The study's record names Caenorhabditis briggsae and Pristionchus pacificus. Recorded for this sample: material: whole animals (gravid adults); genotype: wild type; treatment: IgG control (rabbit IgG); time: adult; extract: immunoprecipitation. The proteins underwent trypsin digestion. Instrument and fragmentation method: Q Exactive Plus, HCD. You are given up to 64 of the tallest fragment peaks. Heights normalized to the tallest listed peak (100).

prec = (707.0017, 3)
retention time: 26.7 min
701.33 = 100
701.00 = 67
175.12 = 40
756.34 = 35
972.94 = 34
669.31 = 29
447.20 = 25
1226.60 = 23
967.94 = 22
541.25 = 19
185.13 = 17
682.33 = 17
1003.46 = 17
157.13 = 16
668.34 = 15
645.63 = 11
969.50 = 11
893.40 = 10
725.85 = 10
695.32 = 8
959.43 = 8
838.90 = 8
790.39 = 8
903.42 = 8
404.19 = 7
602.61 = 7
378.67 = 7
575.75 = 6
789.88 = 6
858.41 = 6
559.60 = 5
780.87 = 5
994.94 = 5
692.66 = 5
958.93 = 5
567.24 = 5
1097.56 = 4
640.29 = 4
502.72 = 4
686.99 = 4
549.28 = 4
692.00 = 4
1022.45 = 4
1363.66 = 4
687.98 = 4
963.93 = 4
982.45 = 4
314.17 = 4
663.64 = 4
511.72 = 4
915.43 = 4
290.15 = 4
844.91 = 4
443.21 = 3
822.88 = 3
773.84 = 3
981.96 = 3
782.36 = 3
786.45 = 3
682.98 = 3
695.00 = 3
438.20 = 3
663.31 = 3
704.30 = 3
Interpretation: LAEELRQEQEHSQHNDR 99%
Modifications: none | Calculated monoisotopic mass: 2117.9839 Da | Precursor mass error: -0.3 ppm | Explained intensity: 89% | Bond coverage: 15 of 16 | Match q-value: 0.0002 | Protein: Unc-54 (WBGene00117763, A0A2A6B7G8) | Order not shown by the fragments: Q7-E8
Assigned peaks: 157.13 [a2]; 175.12 [y1]; 185.13 [b2]; 290.15 [y2]; 314.17 [b3]; 378.67 [y6(2+)]; 404.19 [y3]; 438.20 [y7-H2O(2+)]; 443.21 [b4]; 447.20 [y7(2+)]; 502.72 [y8-H2O(2+)]; 511.72 [y8(2+)]; 541.25 [y4]; 549.28 [b9(2+)]; 567.24 [y9-NH3(2+)]; 575.75 [y9(2+)]; 602.61 [y14(3+)]; 645.63 [y15(3+)]; 669.31 [y5]; 682.33 [b11(2+)]; 701.00 [precursor-H2O(3+)]; 701.33 [precursor-NH3(3+)]; 704.30 [y11(2+)]; 725.85 [b12(2+)]; 756.34 [y6]; 773.84 [y12-NH3(2+)]; 780.87 [b13-H2O(2+)]; 782.36 [y12(2+)]; 789.88 [b13(2+)]; 790.39 [b13(2+) 13C]; 838.90 [y13(2+)]; 858.41 [b14(2+)]; 893.40 [y7]; 903.42 [y14(2+)]; 915.43 [b15(2+)]; 958.93 [y15-H2O(2+)]; 959.43 [y15-NH3(2+)]; 963.93 [b16-H2O(2+)]; 967.94 [y15(2+)]; 969.50 [b8]; 972.94 [b16(2+)]; 994.94 [y16-NH3(2+)]; 1003.46 [y16(2+)]; 1022.45 [y8]; 1097.56 [b9]; 1226.60 [b10]; 1363.66 [b11]